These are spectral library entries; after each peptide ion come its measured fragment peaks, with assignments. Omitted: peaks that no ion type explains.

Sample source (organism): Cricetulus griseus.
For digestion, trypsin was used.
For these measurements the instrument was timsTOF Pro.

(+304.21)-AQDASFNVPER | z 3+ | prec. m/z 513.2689
(120.082 100) imm F
(175.117 17) y(1)+
(305.215 4) tag ion
(348.255 5) a(1)+
(349.151 3) int SFN
(376.251 11) b(1)+
(384.188 16) y(3)-NH3+
(401.214 13) y(3)+
(483.248 2) y(4)-NH3+
(500.279 4) y(4)+
(504.311 9) b(2)+
(573.260 2) y(10)-NH3++
(597.297 4) y(5)-NH3+
(602.321 4) b(3)-NH3+
(614.326 9) y(5)+
(619.333 30) b(3)+
(690.382 5) b(4)+
(759.392 5) b(5)-H2O+
(761.395 6) y(6)+
(848.423 8) y(7)+
Estimated confidence: 99%